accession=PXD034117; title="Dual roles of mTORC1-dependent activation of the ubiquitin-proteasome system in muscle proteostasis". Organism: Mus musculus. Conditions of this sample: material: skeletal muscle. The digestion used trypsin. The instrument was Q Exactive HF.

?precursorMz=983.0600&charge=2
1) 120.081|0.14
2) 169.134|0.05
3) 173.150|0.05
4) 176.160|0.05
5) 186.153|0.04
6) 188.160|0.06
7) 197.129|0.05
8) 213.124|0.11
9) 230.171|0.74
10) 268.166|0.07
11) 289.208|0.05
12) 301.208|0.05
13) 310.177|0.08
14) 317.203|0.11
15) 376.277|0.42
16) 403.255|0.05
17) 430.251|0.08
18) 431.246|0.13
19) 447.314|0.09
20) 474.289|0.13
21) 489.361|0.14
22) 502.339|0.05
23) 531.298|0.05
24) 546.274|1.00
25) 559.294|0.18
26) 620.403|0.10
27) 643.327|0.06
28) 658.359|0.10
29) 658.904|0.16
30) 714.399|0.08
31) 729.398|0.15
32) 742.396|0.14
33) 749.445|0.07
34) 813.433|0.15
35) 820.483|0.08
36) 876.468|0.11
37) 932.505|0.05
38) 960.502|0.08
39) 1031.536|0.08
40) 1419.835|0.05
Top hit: [TMT6plex]-AEEVAFWTELLAK[TMT6plex]
Certainty: highly likely, 95%
Formula: C87[13C]8H147N17[15N]2O25
Monoisotopic mass: 1964.1025 Da
Precursor error: +1.5 ppm
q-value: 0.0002
Precursor neutral mass: 1964.105 Da
Order taken from the database: W7-L11
Peak identities: 120.081 -> imm. F; 230.171 -> whole tag; 301.208 -> b1; 376.277 -> y1; 430.251 -> b2; 447.314 -> y2; 531.298 -> a3; 559.294 -> b3; 658.359 -> b4; 729.398 -> b5; 876.468 -> b6
Another precursor seems to contribute: [TMT6plex]-SNDPVAFALAEMLK[TMT6plex], charge 2, m/z 982.55; its peaks: 431.246 -> b2; 489.361 -> y2; 546.274 -> b3; 620.403 -> y3; 643.327 -> b4; 742.396 -> b5; 749.445 -> y4; 813.433 -> b6; 820.483 -> y5; 960.502 -> b7; 1031.536 -> b8